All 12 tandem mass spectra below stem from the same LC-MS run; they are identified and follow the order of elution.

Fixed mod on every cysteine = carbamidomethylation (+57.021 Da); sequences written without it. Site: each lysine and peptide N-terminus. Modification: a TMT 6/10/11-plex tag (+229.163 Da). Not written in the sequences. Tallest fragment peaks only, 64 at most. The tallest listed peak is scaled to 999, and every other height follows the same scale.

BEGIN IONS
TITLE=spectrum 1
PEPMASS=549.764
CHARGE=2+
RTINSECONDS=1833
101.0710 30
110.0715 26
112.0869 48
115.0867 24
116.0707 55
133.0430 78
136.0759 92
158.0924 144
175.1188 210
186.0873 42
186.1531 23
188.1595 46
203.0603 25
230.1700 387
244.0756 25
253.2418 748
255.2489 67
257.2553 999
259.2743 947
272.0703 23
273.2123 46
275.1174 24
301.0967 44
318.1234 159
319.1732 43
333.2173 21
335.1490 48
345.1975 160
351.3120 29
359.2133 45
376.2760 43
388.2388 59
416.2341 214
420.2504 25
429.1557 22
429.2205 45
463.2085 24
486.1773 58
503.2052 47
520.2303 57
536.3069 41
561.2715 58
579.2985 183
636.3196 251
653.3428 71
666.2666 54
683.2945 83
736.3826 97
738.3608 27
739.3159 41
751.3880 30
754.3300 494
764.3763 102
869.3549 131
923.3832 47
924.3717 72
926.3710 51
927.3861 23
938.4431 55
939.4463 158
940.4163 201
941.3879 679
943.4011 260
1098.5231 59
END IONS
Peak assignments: 101.0710 is Q immonium | 112.0869 is R-NH3 immonium | 133.0430 is C(cam) immonium | 136.0759 is Y immonium | 158.0924 is y(1)-NH3 | 175.1188 is y(1) | 230.1700 is intact tag | 318.1234 is y(2)-NH3 | 335.1490 is y(2) | 345.1975 is b(1) | 388.2388 is a(2) | 416.2341 is b(2) | 463.2085 is y(3) | 503.2052 is y(4)-NH3 | 520.2303 is y(4) | 579.2985 is b(3) | 636.3196 is b(4) | 666.2666 is y(5)-NH3 | 683.2945 is y(5) | 736.3826 is a(5) | 754.3300 is y(6) | 764.3763 is b(5) | 1098.5231 is precursor
Potential peptides: {"DAYGQCR": "confident, 99%"}
PTMs: only the fixed ones
Molecular formula: C42[13C]4H72N13[15N]O15S
Share of listed intensity explained: 36%

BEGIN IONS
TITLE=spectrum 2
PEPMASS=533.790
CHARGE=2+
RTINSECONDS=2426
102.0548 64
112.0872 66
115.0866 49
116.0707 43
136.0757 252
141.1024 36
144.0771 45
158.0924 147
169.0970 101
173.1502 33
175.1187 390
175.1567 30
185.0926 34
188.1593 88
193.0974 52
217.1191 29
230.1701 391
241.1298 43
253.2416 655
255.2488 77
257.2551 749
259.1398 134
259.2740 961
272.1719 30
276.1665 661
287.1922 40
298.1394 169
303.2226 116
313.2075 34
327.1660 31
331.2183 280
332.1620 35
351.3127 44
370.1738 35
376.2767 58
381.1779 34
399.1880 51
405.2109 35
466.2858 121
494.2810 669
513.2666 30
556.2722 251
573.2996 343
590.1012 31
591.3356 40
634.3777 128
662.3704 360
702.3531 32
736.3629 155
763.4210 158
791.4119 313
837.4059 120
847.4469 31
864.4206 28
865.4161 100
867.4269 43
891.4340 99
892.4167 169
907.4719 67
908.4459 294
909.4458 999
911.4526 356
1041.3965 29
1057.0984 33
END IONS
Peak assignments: 102.0548 is E immonium | 112.0872 is R-NH3 immonium | 136.0757 is Y immonium | 158.0924 is y(1)-NH3 | 175.1187 is y(1) | 230.1701 is intact tag | 259.1398 is y(2)-NH3 | 276.1665 is y(2) | 298.1394 is internal-PAE | 303.2226 is a(1) | 331.2183 is b(1) | 332.1620 is internal-YPA | 399.1880 is internal-PAET | 405.2109 is y(3) | 466.2858 is a(2) | 494.2810 is b(2) | 556.2722 is y(5)-NH3 | 573.2996 is y(5) | 591.3356 is b(3) | 634.3777 is a(4) | 662.3704 is b(4) | 736.3629 is y(6) | 763.4210 is a(5) | 791.4119 is b(5)
Potential peptides: {"TYPAETR": "confident, 99%"}
PTMs: only the fixed ones
Molecular formula: C44[13C]4H76N11[15N]O15
Share of listed intensity explained: 48%

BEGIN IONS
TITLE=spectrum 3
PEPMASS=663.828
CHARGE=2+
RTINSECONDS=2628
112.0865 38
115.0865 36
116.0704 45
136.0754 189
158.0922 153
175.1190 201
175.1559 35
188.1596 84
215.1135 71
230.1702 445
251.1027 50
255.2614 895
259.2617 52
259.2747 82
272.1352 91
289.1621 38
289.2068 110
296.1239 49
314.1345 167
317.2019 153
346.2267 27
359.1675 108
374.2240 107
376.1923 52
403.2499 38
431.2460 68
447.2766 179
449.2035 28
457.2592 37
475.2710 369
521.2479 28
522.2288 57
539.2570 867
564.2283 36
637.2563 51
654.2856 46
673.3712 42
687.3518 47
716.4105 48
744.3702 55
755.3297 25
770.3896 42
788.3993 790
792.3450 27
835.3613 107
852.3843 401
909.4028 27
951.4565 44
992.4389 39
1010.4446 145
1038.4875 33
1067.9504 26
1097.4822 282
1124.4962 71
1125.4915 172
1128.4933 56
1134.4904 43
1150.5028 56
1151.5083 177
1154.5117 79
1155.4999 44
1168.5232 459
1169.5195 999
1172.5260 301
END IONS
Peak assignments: 112.0865 is R-NH3 immonium | 136.0754 is Y immonium | 158.0922 is y(1)-NH3 | 175.1190 is y(1) | 215.1135 is y(2)-NH3 | 230.1702 is intact tag | 251.1027 is internal-YS | 272.1352 is y(3)-NH3 | 289.1621 is y(3) | 289.2068 is a(1) | 296.1239 is internal-PTD-H2O | 314.1345 is internal-PTD | 317.2019 is b(1) | 346.2267 is a(2) | 359.1675 is y(4)-NH3 | 374.2240 is b(2) | 376.1923 is y(4) | 447.2766 is a(3) | 457.2592 is b(3)-H2O | 475.2710 is b(3) | 521.2479 is y(5)-H2O | 522.2288 is y(5)-NH3 | 539.2570 is y(5) | 564.2283 is internal-PTDYS | 637.2563 is y(6)-NH3 | 654.2856 is y(6) | 673.3712 is b(5) | 755.3297 is y(7) | 770.3896 is b(6)-H2O | 788.3993 is b(6) | 835.3613 is y(8)-NH3 | 852.3843 is y(8) | 951.4565 is b(7) | 992.4389 is y(10)-H2O | 1010.4446 is y(10) | 1038.4875 is b(8)
Potential peptides: {"SGTPTDYSGGR": "confident, 99%"}
PTMs: only the fixed ones
Molecular formula: C52[13C]4H88N15[15N]O21
Share of listed intensity explained: 55%

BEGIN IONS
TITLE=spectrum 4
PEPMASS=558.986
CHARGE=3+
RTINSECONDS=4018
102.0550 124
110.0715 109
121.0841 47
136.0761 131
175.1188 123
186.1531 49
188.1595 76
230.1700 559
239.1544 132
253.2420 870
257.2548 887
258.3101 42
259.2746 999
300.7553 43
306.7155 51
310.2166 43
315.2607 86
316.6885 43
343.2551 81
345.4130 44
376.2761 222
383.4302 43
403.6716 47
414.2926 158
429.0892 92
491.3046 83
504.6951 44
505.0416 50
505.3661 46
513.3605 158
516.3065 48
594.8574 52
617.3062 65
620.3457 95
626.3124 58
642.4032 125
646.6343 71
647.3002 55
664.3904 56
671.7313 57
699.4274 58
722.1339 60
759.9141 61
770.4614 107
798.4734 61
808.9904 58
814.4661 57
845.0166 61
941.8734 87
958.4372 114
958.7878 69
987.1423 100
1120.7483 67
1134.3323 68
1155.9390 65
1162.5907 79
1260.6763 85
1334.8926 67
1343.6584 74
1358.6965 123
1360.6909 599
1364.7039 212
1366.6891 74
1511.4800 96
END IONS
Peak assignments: 102.0550 is E immonium | 230.1700 is intact tag | 315.2607 is a(1) | 343.2551 is b(1) | 376.2761 is y(1) | 414.2926 is b(2) | 491.3046 is y(2) | 513.3605 is b(3) | 620.3457 is y(3) | 642.4032 is b(4) | 770.4614 is b(5) | 1162.5907 is y(7)
Potential peptides: {"LAVEQEREDK": "fairly confident, 90%"}
PTMs: only the fixed ones
Molecular formula: C66[13C]8H125N17[15N]2O24
Share of listed intensity explained: 22%

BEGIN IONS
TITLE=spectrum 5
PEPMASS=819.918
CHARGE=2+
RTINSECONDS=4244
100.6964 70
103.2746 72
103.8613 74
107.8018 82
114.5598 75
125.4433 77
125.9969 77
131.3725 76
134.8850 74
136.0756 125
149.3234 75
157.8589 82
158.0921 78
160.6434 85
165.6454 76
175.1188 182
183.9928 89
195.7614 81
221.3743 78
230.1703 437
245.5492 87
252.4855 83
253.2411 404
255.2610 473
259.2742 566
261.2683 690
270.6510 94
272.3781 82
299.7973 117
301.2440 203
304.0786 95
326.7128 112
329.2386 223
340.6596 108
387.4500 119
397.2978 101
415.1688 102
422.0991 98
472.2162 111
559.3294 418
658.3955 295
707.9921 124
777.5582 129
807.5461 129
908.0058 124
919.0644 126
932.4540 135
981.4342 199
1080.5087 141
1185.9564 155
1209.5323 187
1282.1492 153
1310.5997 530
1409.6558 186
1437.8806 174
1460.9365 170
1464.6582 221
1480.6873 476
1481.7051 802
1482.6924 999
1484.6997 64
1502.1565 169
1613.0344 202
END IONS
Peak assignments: 136.0756 is Y immonium | 158.0921 is y(1)-NH3 | 175.1188 is y(1) | 230.1703 is intact tag | 301.2440 is a(1) | 329.2386 is b(1) | 472.2162 is y(4)-NH3 | 559.3294 is b(3) | 658.3955 is b(4) | 981.4342 is y(8) | 1080.5087 is y(9) | 1209.5323 is y(10) | 1310.5997 is y(11)
Potential peptides: {"VTEVYSNQNAER": "fairly confident, 90%"}
PTMs: only the fixed ones
Molecular formula: C66[13C]4H112N19[15N]O25
Share of listed intensity explained: 26%

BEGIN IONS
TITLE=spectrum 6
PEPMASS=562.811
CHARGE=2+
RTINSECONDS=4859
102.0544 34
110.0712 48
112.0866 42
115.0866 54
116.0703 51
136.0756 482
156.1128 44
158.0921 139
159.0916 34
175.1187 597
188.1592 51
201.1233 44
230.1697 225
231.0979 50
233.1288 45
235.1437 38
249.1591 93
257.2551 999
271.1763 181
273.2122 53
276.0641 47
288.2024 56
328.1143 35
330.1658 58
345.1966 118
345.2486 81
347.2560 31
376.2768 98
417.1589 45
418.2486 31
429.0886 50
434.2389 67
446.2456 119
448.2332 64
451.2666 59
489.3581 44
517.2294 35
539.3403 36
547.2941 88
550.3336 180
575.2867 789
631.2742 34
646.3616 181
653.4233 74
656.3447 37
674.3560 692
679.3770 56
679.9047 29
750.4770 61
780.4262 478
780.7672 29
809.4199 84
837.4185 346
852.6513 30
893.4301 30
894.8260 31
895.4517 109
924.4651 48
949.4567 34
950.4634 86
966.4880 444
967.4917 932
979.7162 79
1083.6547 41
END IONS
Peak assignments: 102.0544 is E immonium | 112.0866 is R-NH3 immonium | 136.0756 is Y immonium | 158.0921 is y(1)-NH3 | 175.1187 is y(1) | 230.1697 is intact tag | 231.0979 is internal-TE | 271.1763 is y(2)-NH3 | 288.2024 is y(2) | 330.1658 is internal-TEV | 345.1966 is b(1) | 418.2486 is a(2) | 434.2389 is y(3)-NH3 | 446.2456 is b(2) | 451.2666 is y(3) | 547.2941 is a(3) | 550.3336 is y(4) | 575.2867 is b(3) | 646.3616 is a(4) | 656.3447 is b(4)-H2O | 674.3560 is b(4) | 679.3770 is y(5) | 780.4262 is y(6) | 809.4199 is a(5) | 837.4185 is b(5)
Potential peptides: {"DTEVYLR": "confident, 99%"}
PTMs: only the fixed ones
Molecular formula: C47[13C]4H82N11[15N]O16
Share of listed intensity explained: 55%

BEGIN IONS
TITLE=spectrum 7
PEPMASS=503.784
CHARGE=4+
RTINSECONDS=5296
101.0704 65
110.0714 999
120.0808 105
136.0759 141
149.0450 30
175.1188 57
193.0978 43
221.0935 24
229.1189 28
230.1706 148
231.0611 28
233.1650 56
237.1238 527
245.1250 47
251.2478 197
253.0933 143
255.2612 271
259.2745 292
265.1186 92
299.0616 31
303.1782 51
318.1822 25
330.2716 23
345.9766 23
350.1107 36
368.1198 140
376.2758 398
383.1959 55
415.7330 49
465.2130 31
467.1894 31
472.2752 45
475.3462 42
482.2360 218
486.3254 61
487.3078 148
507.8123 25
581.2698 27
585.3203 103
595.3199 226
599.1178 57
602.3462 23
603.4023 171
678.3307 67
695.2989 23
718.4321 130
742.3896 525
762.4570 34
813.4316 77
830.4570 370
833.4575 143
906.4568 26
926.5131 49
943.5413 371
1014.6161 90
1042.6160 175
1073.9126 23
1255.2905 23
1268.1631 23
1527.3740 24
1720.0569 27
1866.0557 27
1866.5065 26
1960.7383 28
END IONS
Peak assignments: 101.0704 is Q immonium | 110.0714 is H immonium | 229.1189 is internal-DI | 230.1706 is intact tag | 231.0611 is internal-DD | 253.0933 is internal-HD | 368.1198 is internal-HDD | 376.2758 is y(1) | 415.7330 is b(5)++ | 467.1894 is internal-VHDD | 472.2752 is b(6)++ | 486.3254 is y(2)-H2O | 487.3078 is y(2)-NH3 | 585.3203 is b(3)-NH3 | 602.3462 is b(3) | 603.4023 is y(3) | 718.4321 is y(4) | 813.4316 is b(5)-NH3 | 830.4570 is b(5) | 833.4575 is y(5) | 926.5131 is b(6)-NH3 | 943.5413 is b(6) | 1014.6161 is a(7) | 1042.6160 is b(7)
Potential peptides: {"RTDIDLVHDDVQK": "confident, 99%"}
PTMs: only the fixed ones
Molecular formula: C81[13C]8H148N22[15N]2O28
Share of listed intensity explained: 52%

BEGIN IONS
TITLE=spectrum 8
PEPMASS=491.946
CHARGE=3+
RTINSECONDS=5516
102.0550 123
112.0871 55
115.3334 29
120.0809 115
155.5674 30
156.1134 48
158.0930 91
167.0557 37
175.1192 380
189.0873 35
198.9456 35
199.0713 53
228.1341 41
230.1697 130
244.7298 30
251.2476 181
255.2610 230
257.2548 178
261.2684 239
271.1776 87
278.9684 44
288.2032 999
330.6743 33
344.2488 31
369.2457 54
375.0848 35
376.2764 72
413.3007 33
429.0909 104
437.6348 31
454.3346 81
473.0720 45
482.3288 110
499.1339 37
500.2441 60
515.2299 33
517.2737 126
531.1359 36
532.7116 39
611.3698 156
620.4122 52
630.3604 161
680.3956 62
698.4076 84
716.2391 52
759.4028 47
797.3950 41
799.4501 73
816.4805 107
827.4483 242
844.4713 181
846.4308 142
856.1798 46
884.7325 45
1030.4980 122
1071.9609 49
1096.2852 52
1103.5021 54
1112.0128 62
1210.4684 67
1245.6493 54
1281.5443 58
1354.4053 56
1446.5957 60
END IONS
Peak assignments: 102.0550 is E immonium | 112.0871 is R-NH3 immonium | 158.0930 is y(1)-NH3 | 175.1192 is y(1) | 228.1341 is internal-LN | 230.1697 is intact tag | 271.1776 is y(2)-NH3 | 288.2032 is y(2) | 482.3288 is b(2)-NH3 | 500.2441 is y(4)-NH3 | 517.2737 is y(4) | 611.3698 is b(3)-NH3 | 630.3604 is y(5) | 698.4076 is b(4)-NH3 | 759.4028 is y(6) | 816.4805 is a(5) | 827.4483 is b(5)-NH3 | 844.4713 is b(5) | 846.4308 is y(7)
Potential peptides: {"RLESELNDLR": "confident, 99%"}
PTMs: only the fixed ones
Molecular formula: C59[13C]4H109N18[15N]O21
Share of listed intensity explained: 53%

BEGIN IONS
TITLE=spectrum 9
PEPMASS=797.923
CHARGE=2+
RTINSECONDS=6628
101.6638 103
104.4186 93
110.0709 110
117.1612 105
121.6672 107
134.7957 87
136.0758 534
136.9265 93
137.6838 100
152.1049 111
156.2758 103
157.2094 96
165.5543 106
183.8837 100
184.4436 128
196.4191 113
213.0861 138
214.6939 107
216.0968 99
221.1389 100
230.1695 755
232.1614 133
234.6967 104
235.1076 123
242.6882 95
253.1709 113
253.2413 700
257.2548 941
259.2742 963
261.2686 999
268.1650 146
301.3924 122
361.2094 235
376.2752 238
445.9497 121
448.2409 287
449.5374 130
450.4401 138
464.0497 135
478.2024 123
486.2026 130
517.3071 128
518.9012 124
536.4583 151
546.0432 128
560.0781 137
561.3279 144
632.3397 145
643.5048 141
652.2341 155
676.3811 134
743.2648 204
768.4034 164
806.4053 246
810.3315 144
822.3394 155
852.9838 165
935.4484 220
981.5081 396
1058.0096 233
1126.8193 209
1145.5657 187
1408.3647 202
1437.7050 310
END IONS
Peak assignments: 230.1695 is intact tag | 361.2094 is b(1) | 376.2752 is y(1) | 448.2409 is b(2) | 561.3279 is b(3) | 806.4053 is y(5) | 935.4484 is y(6)
Potential peptides: {"MSLVEEDGEK": "fairly confident, 90%"}
PTMs: only the fixed ones
Molecular formula: C62[13C]8H117N13[15N]2O24S
Share of listed intensity explained: 16%

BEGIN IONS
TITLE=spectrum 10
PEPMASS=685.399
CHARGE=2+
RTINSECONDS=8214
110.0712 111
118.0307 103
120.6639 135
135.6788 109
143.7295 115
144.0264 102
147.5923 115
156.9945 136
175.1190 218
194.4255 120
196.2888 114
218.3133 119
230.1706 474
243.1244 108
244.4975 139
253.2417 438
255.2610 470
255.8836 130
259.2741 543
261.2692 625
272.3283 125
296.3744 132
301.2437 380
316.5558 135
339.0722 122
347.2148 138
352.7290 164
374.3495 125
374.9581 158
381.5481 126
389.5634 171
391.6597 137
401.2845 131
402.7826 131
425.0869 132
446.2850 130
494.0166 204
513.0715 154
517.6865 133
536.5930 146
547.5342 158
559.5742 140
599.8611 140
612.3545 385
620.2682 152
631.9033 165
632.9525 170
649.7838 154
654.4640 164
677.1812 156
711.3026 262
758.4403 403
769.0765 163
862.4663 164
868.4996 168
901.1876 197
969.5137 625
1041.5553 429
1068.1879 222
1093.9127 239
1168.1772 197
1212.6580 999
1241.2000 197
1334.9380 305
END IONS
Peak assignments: 175.1190 is y(1) | 230.1706 is intact tag | 301.2437 is a(1) | 401.2845 is y(3) | 612.3545 is b(4) | 758.4403 is y(6) | 969.5137 is b(7) | 1041.5553 is y(9)
Potential peptides: {"VAPDVEEIIR": "fairly confident, 90%"}
PTMs: only the fixed ones
Molecular formula: C58[13C]4H105N14[15N]O19
Share of listed intensity explained: 22%

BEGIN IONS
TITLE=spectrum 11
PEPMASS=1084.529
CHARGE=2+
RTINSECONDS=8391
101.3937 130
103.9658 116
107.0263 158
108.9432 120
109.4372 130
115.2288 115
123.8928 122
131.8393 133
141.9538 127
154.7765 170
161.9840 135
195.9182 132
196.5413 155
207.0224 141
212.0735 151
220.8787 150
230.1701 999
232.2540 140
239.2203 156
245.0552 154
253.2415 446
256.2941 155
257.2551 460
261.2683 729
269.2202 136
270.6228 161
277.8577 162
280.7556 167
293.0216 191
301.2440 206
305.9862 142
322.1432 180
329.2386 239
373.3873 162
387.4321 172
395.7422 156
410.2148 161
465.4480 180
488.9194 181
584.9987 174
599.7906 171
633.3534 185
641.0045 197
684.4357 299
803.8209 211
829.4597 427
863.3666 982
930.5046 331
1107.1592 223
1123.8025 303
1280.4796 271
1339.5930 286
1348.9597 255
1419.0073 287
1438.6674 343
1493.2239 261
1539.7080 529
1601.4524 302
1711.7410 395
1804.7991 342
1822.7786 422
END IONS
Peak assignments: 230.1701 is intact tag | 301.2440 is a(1) | 329.2386 is b(1) | 829.4597 is b(6) | 863.3666 is y(7) | 930.5046 is b(7) | 1339.5930 is y(11) | 1438.6674 is y(12) | 1539.7080 is y(13) | 1822.7786 is y(16)-NH3
Potential peptides: {"VQGDTVTLFDNCEEVGR": "fairly confident, 90%"}
PTMs: only the fixed ones
Molecular formula: C88[13C]4H147N24[15N]O33S
Share of listed intensity explained: 31%

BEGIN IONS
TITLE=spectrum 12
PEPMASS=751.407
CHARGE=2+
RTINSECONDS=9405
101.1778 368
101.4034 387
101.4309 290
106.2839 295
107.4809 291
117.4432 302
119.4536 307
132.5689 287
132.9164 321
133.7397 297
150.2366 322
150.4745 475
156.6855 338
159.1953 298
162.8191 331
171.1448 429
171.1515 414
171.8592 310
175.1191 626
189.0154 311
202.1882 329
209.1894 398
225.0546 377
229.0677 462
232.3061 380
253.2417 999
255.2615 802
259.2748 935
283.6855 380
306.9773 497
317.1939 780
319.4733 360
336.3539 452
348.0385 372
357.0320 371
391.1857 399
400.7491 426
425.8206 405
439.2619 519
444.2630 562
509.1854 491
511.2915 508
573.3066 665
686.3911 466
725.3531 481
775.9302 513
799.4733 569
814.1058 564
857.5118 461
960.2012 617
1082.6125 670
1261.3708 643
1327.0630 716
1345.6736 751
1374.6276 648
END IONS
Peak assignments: 175.1191 is y(1) | 317.1939 is y(3) | 444.2630 is b(2) | 573.3066 is b(3) | 686.3911 is b(4) | 799.4733 is b(5)
Potential peptides: {"VDELLAEADAAR": "fairly confident, 90%"}
PTMs: only the fixed ones
Molecular formula: C61[13C]4H109N16[15N]O23
Share of listed intensity explained: 14%

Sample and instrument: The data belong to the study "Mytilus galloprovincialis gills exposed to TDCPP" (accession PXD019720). Organism: Mytilus galloprovincialis. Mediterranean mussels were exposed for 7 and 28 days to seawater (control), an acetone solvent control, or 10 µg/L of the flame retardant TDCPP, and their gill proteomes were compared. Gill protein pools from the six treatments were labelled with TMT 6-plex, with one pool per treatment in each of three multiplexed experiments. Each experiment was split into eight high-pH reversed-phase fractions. Sample conditions: run type: fraction series; material: gills; mixed conditions: control, solvent control (acetone) and TDCPP 10 µg/L at 7 and 28 days; extract: high pH reversed-phase peptide fraction; fraction: fraction 2. The peptides result from digestion with trypsin. Instrument | LTQ Orbitrap Elite.